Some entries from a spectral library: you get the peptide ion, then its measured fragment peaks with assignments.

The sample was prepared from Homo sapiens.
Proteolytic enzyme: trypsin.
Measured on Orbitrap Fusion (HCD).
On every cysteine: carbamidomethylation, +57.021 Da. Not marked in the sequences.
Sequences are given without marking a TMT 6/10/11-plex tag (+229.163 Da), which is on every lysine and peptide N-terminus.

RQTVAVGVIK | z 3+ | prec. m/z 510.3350
120.080:35%
133.042:10%
136.075:9%
173.149:4%
175.119:7%
218.150:4%
226.258:6%
230.170:41% whole tag
231.060:4%
248.181:11%
288.202:4%
294.195:6%
308.192:8% b3++
321.715:4%
340.681:18%
343.728:18%
349.694:8%
354.681:6%
357.235:6%
357.727:14% b4++
359.209:13%
376.274:100% y1
379.246:19%
386.269:5% b1
393.243:26% b5++
411.220:6%
428.780:10%
442.779:11% b6++
463.307:23%
471.289:20% b7++
480.304:8%
489.358:49% y2
490.252:18%
505.276:8%
506.824:6%
520.825:8% b8++
533.249:11%
561.291:30%
563.283:4%
567.765:6%
576.765:7%
588.424:6% y3
598.343:7% b3-NH3
623.337:9%
645.447:40% y4
646.461:9%
674.371:6%
685.937:8%
686.441:12%
687.937:9%
697.420:5% b4-NH3
708.347:8%
714.437:6% b4
744.525:6% y5
757.483:5% a5
768.456:11% b5-NH3
785.483:15% b5
815.553:5% y6
856.555:4%
864.489:4%
924.541:4% b7-NH3
941.566:14% b7
1012.645:9% a8
1040.644:6% b8
Probability correct: 0.99

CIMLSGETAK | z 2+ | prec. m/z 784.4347
120.080:5%
136.075:6%
169.134:8%
173.149:14%
175.118:5%
175.155:8%
186.153:7%
188.159:7%
197.128:5%
210.087:6%
226.261:9%
229.167:5%
230.169:100% whole tag
238.082:11%
248.180:8%
331.216:6%
351.164:4%
362.204:25% a1
376.274:43% y1
390.199:70% b1
412.275:4%
447.312:22% y2
475.288:20% a2
503.283:42% b2
523.343:7%
548.359:24% y3
586.303:10%
606.332:6% a3
624.390:5%
634.323:53% b3
642.382:5%
677.405:5% y4
713.417:8%
719.412:7% a4
734.423:23% y5
747.406:29% b4
751.936:4%
752.428:5%
768.442:7%
775.427:6% p-H2O++
821.455:41% y6
834.440:16% b5
835.427:6%
853.425:4%
891.454:7% b6
907.388:4%
934.545:19% y7
992.509:6% a7
1020.509:15% b7
1065.579:26% y8
1121.548:12% b8
1174.580:5% b9-H2O
1178.663:10% y9
1192.589:8% b9
1210.599:5%
1338.690:11%
1393.688:5%
1394.718:5%
1395.724:6%
1409.737:21%
1410.737:25%
1411.728:28%
1412.733:31%
1413.732:39%
Probability correct: 0.99

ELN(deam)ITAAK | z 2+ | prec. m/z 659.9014
120.081:4%
159.091:4%
175.118:7%
175.156:4%
176.159:11%
188.159:8%
206.948:3%
226.262:21%
226.387:4%
230.170:86% whole tag
248.180:10%
249.096:4%
267.108:10%
331.215:27% a1
359.211:51% b1
376.275:49% y1
444.304:4% a2
447.312:24% y2
458.272:4%
472.296:18% b2
473.323:10%
475.333:5%
515.335:4%
518.349:19% y3
570.379:17%
587.323:100% b3
619.396:31% y4
632.334:4%
637.890:6%
650.895:5% p-H2O++
692.300:4%
700.403:20% b4
732.480:34% y5
757.433:7%
783.441:5% b5-H2O
801.460:23% b5
802.451:5%
844.489:5%
847.503:19% y6
854.474:6% b6-H2O
872.480:19% b6
943.536:11% b7
960.594:17% y7
961.564:7%
1089.628:10%
1090.604:4%
1144.658:7%
1160.667:22%
1161.668:35%
1164.686:23%
Probability correct: 0.99

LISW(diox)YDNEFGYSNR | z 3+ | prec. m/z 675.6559
120.080:46% Imm-F
120.091:4%
133.043:3%
136.075:100% Imm-Y
146.060:12%
148.038:6%
158.092:7% y1-NH3
173.148:3%
174.054:41%
175.118:15% y1
185.054:5%
191.081:3%
193.097:7%
197.793:3%
202.049:3%
202.081:6% internal SN
226.083:5% internal NE-H2O
226.258:18%
226.289:6%
230.170:30% whole tag
244.093:4% internal NE
272.135:9% y2-NH3
279.097:5% internal YD
289.158:4% y2
292.139:3%
301.205:4%
315.258:12% a1
319.106:5%
332.480:3%
342.140:7%
343.253:35% b1
359.165:8% y3-NH3
376.192:16% y3
376.275:4%
428.343:9% a2
433.295:8%
456.336:36% b2
464.272:17%
539.255:16% y4
542.383:12%
543.369:25% b3
549.359:4%
558.358:4%
560.395:34%
577.353:21%
579.258:5%
586.411:3%
596.276:56% y5
645.372:5%
648.421:3%
680.018:3%
733.441:14% a4
743.333:31%
761.436:41% b4
854.378:4% y7-H2O
872.384:8% y7
896.523:7%
917.077:3%
924.497:4% b5
986.435:5% y8
987.414:4%
1039.533:18% b6
1153.577:4% b7
1282.620:4% b8
Probability correct: 0.90